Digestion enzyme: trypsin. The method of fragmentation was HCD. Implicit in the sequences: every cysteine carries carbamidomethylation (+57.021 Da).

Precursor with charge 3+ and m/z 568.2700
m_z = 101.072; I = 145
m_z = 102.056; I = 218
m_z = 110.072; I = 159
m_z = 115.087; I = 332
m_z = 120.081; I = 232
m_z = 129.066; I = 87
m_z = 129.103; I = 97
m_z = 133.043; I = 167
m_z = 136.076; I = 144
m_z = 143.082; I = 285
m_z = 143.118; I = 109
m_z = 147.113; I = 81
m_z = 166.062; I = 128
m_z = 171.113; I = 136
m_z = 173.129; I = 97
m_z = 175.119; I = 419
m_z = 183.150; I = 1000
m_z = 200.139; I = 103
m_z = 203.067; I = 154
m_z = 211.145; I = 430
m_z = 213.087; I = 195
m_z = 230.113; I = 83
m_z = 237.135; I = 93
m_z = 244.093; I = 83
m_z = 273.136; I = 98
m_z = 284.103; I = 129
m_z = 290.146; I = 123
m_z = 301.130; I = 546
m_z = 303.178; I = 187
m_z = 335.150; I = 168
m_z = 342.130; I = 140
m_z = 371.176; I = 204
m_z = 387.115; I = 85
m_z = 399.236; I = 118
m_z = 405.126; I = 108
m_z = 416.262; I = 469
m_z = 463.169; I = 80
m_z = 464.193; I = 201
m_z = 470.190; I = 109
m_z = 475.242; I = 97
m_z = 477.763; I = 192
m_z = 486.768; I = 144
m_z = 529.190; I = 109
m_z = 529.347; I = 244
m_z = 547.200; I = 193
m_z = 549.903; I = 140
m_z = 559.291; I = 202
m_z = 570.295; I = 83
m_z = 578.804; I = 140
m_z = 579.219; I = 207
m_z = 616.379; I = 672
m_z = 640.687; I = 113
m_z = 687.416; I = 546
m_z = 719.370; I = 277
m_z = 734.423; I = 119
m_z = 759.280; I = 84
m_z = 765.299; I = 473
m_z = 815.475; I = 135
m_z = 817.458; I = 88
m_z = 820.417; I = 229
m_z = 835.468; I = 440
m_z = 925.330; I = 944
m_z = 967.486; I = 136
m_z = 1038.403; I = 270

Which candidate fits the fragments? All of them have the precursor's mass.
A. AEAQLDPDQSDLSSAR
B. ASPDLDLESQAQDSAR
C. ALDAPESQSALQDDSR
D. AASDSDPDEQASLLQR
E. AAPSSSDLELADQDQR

Answer: D

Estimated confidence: very strong, 99%
Interpreted peaks: y1 +R = 175.119; y2 +Q = 303.178; y3 +L = 416.262; y4 +L = 529.347; y5 +S = 616.379; y6 +A = 687.416; y7 +Q = 815.475; y10^2 +PDE = 578.804; b2 +AA = 143.082; b3 +S = 230.113; b6 +DSD = 547.200; b8 +PD = 759.280; y3-NH3 = 399.236; y10-NH3^2 = 570.295; b6-H2O = 529.190; a2 = 115.087; int. PDE = 342.130; int. SDSD = 405.126; int. PDEQ = 470.190; imm Q = 101.072; imm E = 102.056